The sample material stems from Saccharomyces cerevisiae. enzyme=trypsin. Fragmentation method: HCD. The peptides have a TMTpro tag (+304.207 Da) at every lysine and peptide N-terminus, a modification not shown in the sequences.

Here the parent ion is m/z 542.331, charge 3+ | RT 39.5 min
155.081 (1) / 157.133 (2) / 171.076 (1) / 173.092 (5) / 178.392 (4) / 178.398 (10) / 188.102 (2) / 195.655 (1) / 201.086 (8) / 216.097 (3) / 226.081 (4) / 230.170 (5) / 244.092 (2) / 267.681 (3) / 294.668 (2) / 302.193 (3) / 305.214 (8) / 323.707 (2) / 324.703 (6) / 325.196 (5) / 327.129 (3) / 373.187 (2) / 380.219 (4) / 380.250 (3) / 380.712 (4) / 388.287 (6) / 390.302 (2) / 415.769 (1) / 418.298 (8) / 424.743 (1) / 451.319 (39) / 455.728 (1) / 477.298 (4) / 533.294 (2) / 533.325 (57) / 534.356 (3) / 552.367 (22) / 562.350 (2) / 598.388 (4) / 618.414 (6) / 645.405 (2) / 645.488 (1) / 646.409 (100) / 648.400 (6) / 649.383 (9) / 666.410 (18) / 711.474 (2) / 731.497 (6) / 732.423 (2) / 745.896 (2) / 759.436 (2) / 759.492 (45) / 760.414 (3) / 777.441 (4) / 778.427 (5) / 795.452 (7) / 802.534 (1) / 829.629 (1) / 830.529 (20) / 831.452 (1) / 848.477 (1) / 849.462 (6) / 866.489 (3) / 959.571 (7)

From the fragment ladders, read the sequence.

A precursor at m/z 542.331 with charge 3+ means a neutral mass of 1623.971 Da.

The y ladder begins at 19.018 (water plus a proton) and is read from the C-terminus:
y1 451.319: +432.301 = K(+304.21)
y2 552.367: +101.048 = T
y3 666.410: +114.043 = N
y4 795.452: +129.042 = E
y5 866.489: +71.037 = A
Taking the last y ion from MH+ leaves 758.49 = a gap of unknown composition

Reading the b ions from the N-terminus, with a proton (1.007) as the start:
b1 418.298: +417.291 = L/I with the terminal +304.21
b2 533.325: +115.027 = D
b3 646.409: +113.084 = L/I
b4 759.492: +113.083 = L/I
b5 830.529: +71.037 = A
b6 959.571: +129.042 = E
Spacing between the final b ion and MH+ minus water: 647.40 = a gap of unknown composition

The peptide matched here is IDLLAENTK; its mass is calculated as 1623.969 Da. The masses do not tell L from I, so that choice is not read from the ladders.

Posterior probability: 99%
Peak assignments: [(173.09, "int(AE-CO)"), (188.10, "int(NT-CO)"), (201.09, "int(AE)"), (216.10, "int(NT)"), (226.08, "int(EN-H2O)"), (244.09, "int(EN)"), (267.68, "y2-H2O++"), (305.21, "whole tag"), (324.70, "y3-H2O++"), (325.20, "y3-NH3++"), (390.30, "a1"), (418.30, "b1"), (424.74, "y5-H2O++"), (451.32, "y1"), (533.33, "b2"), (534.36, "y2-H2O"), (552.37, "y2"), (618.41, "a3"), (646.41, "b3"), (648.40, "y3-H2O"), (649.38, "y3-NH3"), (666.41, "y3"), (731.50, "a4"), (759.49, "b4"), (777.44, "y4-H2O"), (778.43, "y4-NH3"), (795.45, "y4"), (802.53, "a5"), (830.53, "b5"), (848.48, "y5-H2O"), (849.46, "y5-NH3"), (866.49, "y5"), (959.57, "b6")]